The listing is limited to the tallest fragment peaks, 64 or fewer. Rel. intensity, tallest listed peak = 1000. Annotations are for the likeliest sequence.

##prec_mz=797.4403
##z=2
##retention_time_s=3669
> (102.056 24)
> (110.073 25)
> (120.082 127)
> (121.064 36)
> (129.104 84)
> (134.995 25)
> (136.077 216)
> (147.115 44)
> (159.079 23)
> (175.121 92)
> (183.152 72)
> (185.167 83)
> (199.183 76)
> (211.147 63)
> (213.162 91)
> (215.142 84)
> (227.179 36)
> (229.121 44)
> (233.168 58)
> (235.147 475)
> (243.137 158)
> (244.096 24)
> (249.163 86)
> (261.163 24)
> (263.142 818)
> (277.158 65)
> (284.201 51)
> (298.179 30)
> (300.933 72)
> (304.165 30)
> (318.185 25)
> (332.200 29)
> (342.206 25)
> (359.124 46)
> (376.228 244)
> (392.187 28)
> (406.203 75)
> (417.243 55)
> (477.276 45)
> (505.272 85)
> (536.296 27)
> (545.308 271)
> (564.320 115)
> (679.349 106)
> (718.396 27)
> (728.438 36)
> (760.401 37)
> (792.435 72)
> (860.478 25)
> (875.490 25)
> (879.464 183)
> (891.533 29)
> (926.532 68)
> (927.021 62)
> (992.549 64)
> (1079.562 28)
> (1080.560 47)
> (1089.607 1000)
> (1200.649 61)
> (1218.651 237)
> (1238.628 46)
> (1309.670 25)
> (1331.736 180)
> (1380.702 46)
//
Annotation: 175.121 y1 +R | 304.165 y2 +E | 564.320 y4 +FI | 679.349 y5 +D | 792.435 y6 +I | 879.464 y7 +S | 992.549 y8 +L | 1089.607 y9 +P | 545.308 y9 2+ | 1218.651 y10 +E | 1331.736 y11 +I | 263.142 b2 +VY | 376.228 b3 +I | 505.272 b4 +E | 536.296 y9-H2O 2+ | 1200.649 y10-H2O | 235.147 a2 | 477.276 a4 | 183.152 internal-PL-CO | 211.147 internal-PL | 215.142 internal-IE-CO | 229.121 internal-ID | 233.168 internal-FI-CO | 243.137 internal-IE | 249.163 internal-YI-CO | 261.163 internal-FI | 277.158 internal-YI | 298.179 internal-PLS | 406.203 internal-YIE | 102.056 E immonium | 120.082 F immonium | 136.077 Y immonium
Assignment: VYIEPLSIDFIER - very high
Modified residues: none; Molecular formula: C75H116N16O22; Order not shown by the fragments: V1-Y2, F10-I11

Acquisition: Sample details: material: bacterial cells; medium: meat simulation medium; time: exponential growth phase. The peptides come from proteins digested with trypsin. Spectra were acquired by HCD fragmentation; the instrument was Q Exactive HF-X.